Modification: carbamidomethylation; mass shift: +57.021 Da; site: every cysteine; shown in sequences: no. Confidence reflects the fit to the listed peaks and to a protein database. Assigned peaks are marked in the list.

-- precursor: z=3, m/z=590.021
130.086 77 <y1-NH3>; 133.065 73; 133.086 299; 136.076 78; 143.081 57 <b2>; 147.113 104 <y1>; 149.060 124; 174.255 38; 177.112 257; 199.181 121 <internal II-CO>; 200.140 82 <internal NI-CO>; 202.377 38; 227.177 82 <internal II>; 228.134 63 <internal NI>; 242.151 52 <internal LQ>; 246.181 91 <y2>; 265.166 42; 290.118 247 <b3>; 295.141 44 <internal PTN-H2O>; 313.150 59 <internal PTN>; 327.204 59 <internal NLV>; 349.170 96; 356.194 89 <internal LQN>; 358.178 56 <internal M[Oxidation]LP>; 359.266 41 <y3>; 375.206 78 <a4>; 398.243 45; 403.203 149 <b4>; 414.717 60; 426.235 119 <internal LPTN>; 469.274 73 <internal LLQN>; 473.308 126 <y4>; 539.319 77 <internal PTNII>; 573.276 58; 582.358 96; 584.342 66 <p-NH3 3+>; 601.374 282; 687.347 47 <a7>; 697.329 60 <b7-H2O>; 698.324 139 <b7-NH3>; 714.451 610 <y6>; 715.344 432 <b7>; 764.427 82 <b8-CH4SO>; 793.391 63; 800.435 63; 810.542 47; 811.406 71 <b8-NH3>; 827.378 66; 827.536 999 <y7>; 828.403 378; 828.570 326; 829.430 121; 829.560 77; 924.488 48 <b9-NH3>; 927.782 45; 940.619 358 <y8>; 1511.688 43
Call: AAM[Oxidation]LPTNIILLQNLVK (99%)
Modified residues: oxidation on M3
Elemental formula: C80H142N20O22S
Theoretical neutral mass: 1767.0328 Da
Intensity explained: 63%
Bond coverage: 11 of 15
From protein: Protein SDA1 (SDA1, P53313)
Location: 7-22
Species: Saccharomyces cerevisiae
Observed mass: 1767.041 Da
Residues whose order the peaks leave open: P5-N7, L11-Q12

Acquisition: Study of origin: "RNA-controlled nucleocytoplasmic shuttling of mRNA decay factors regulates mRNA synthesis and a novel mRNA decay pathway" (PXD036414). Sampled organism(s): Saccharomyces cerevisiae. Enzyme: trypsin. Which instrument and fragmentation? Q Exactive and HCD.